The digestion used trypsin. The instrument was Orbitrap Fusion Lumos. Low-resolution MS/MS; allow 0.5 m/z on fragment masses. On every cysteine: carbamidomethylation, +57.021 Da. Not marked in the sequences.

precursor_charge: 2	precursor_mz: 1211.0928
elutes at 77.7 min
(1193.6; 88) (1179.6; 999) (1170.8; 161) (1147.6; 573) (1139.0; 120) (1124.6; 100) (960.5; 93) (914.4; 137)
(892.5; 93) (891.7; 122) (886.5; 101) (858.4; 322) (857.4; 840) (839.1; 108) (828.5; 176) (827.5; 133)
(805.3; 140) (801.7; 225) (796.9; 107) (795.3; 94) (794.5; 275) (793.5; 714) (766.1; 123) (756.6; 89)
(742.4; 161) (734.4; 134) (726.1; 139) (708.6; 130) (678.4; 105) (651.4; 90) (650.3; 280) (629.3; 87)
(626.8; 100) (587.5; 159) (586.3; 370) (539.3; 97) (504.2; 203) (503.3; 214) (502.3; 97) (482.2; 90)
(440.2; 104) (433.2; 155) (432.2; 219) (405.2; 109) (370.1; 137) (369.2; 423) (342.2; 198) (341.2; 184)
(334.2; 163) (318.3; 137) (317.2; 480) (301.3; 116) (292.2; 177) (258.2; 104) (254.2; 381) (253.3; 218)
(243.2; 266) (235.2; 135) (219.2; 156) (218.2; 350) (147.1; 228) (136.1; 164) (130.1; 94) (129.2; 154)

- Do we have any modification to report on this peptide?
  Modified: yes (oxidation on M5 and oxidation on M17).

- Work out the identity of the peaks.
  y1 +K (147.1), y2 +A (218.2), y3 +V (317.2), y4 +D (432.2), y5 +A (503.3), y6 +M[+15.9949] (650.3), b2 +RP (254.2), b3 +D (369.2), b4 +L (482.2), b5 +M[+15.9949] (629.3), b6 +I (742.4), b7 +D (857.4), b8 +G (914.4), b10 +PL (1124.6), b12(2+) +QY (708.6), b13(2+) +D (766.1), a3 (341.2), a8 (886.5), imm Y (136.1), b3+i (370.1), y6+i (651.4), b7+i (858.4)

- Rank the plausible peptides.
  1. RPDLM[+15.9949]IDGPLQYDAAVM[+15.9949]ADVAK: 99%